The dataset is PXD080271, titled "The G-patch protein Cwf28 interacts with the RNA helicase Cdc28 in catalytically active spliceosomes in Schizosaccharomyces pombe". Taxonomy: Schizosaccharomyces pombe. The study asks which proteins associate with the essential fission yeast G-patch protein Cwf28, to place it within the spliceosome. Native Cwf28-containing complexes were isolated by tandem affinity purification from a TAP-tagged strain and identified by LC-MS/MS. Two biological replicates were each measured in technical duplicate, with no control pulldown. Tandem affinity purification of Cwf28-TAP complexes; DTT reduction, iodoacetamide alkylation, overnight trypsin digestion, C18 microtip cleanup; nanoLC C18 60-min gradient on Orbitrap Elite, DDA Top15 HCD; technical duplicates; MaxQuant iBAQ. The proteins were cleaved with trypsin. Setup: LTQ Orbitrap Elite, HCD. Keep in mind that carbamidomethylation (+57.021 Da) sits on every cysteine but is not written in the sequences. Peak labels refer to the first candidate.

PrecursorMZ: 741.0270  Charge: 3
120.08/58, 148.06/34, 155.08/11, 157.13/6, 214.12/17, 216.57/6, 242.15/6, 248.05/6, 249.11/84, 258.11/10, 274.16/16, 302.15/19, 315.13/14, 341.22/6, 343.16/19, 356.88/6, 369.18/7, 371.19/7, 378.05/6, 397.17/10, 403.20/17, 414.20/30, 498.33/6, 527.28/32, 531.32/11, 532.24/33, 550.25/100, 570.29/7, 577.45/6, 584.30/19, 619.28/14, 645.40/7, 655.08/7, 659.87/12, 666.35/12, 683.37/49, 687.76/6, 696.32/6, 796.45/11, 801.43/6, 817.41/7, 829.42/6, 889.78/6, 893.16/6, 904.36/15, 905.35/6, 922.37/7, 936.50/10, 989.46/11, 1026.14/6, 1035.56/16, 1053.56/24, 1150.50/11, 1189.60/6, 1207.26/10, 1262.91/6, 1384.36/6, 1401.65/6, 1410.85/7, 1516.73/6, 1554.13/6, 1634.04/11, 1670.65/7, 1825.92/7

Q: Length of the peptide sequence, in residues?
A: Number of residues: 20.

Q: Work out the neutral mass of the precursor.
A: Subtract 1.00728 from the m/z and multiply the result by 3: 2220.059 Da.

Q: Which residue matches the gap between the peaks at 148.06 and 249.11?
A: The step is 101.05; threonine (T) has residue mass 101.05 and matches it.

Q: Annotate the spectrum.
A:
y1 +E 148.06
y2 +T 249.11
y5 +PGF 550.25
y8 +DQE 922.37
b2 +VN 214.12
b3 +E 343.16
b4 +A 414.20
b5 +I 527.28
b6 +G 584.30
b7 +V 683.37
b8 +L 796.45
b10 +QE 1053.56
b17 1825.92
y5-H2O 532.24
y8-H2O 904.36
y8-NH3 905.35
y10-H2O 1150.50
b4-NH3 397.17
b7-NH3 666.35
b10-H2O 1035.56
int PG 155.08
int LQ 242.15
int QE 258.11
int PGF 302.15
int NEA 315.13
int LQE 371.19
int PGFT 403.20
F immonium 120.08

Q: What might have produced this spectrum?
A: VNEAIGVLQEFVDQEPGFTE
Assignment confidence: 99%
Alternative assignments: none in contention

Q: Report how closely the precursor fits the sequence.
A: The theoretical value, m/z 741.0268, yields a relative error of +0.2 ppm.

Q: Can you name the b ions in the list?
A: b2, b3, b4, b5, b6, b7, b8, b10 and b17.

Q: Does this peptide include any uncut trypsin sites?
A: Zero.

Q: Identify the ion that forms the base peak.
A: The m/z 550.25 peak is y5, meaning the last 5 residues (PGFTE), charge 1+.